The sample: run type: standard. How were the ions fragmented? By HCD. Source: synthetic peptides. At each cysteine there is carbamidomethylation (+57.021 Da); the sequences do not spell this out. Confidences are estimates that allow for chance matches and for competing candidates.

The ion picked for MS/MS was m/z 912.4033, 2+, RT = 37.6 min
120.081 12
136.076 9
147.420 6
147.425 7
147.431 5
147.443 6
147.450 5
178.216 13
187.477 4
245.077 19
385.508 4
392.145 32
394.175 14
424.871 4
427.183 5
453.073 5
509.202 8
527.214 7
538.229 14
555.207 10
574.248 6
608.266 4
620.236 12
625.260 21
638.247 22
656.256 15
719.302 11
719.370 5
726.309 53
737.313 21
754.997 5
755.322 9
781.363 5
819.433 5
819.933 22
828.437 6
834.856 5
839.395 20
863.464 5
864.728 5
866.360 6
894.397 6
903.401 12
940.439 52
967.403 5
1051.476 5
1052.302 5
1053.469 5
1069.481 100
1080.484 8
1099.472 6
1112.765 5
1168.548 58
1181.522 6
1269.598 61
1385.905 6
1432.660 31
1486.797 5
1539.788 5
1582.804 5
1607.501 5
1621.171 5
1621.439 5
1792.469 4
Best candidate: EDFYTVETITSGSSCK (confidence 0.99)
Chemical formula: C77H118N18O31S; Intensity explained: 73%; Neutral mass: 1822.792 Da
Matched peaks:
120.081 12 F immonium
136.076 9 Y immonium
147.420 6 none
147.425 7 none
147.431 5 none
147.443 6 none
147.450 5 none
178.216 13 none
187.477 4 none
245.077 19 b2
385.508 4 none
392.145 32 b3
394.175 14 y3
424.871 4 none
427.183 5 none
453.073 5 none
509.202 8 none
527.214 7 a4
538.229 14 y5
555.207 10 b4
574.248 6 none
608.266 4 none
620.236 12 none
625.260 21 y6
638.247 22 b5-H2O
656.256 15 b5
719.302 11 none
719.370 5 none
726.309 53 y7
737.313 21 b6-H2O
754.997 5 none
755.322 9 b6
781.363 5 y14-H2O++
819.433 5 none
819.933 22 none
828.437 6 none
834.856 5 none
839.395 20 y8
863.464 5 none
864.728 5 none
866.360 6 b7-H2O
894.397 6 none
903.401 12 parent-H2O++
940.439 52 y9
967.403 5 b8-H2O
1051.476 5 y10-H2O
1052.302 5 none
1053.469 5 none
1069.481 100 y10
1080.484 8 b9-H2O
1099.472 6 none
1112.765 5 none
1168.548 58 y11
1181.522 6 none
1269.598 61 y12
1385.905 6 none
1432.660 31 y13
1486.797 5 none
1539.788 5 none
1582.804 5 none
1607.501 5 none
1621.171 5 none
1621.439 5 none
1792.469 4 none